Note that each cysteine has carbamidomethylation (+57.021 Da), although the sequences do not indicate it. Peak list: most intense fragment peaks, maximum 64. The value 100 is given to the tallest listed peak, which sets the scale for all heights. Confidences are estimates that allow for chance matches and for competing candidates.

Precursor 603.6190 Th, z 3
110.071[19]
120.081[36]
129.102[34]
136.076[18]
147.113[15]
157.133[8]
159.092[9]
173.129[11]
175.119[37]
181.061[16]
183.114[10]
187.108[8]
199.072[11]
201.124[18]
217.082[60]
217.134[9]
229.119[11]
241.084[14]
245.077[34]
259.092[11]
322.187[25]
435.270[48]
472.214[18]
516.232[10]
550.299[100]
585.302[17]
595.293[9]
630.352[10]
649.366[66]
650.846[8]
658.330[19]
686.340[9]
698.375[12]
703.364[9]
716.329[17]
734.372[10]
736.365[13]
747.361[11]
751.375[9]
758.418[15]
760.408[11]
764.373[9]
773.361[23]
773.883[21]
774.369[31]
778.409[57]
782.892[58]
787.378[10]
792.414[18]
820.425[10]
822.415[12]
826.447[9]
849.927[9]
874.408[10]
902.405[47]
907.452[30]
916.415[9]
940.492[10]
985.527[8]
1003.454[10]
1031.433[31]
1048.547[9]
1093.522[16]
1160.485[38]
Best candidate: DEARPFGEEEVDLFR (almost certain)
Mods: none
Chemical formula: C79H117N21O28
Share of listed intensity explained: 66%
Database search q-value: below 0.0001
Measured neutral mass: 1807.835 Da
Peak labels: 120.081 imm. F, 175.119 y1, 201.124 EV-CO internal, 217.082 a2, 229.119 EV internal, 241.084 EE-H2O internal, 245.077 b2, 259.092 EE internal, 322.187 y2, 435.270 y3, 472.214 b4, 550.299 y4, 649.366 y5, 716.329 b6, 773.361 b7, 773.883 y13-H2O^2+, 774.369 y13-NH3^2+, 778.409 y6, 782.892 y13^2+, 874.408 a8, 902.405 b8, 907.452 y7, 1003.454 a9, 1031.433 b9, 1093.522 y9, 1160.485 b10
Probable co-eluting peptide: RVEEALQNLQNDLLR/3 at m/z 604.33, with 585.302 b5, 630.352 y5, 758.418 y6, 826.447 b7

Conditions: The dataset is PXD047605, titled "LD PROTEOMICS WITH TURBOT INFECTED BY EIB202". The specimen is from Scophthalmus maximus. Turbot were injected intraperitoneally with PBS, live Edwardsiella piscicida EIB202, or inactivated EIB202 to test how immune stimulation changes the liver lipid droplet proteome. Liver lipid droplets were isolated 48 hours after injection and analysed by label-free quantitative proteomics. Recorded for this sample: material: liver lipid droplets; time: 48 hours post-injection; treatment: PBS injection (control). Digestion was done with trypsin. Peptides were fragmented with HCD and the spectra were recorded on Q Exactive HF.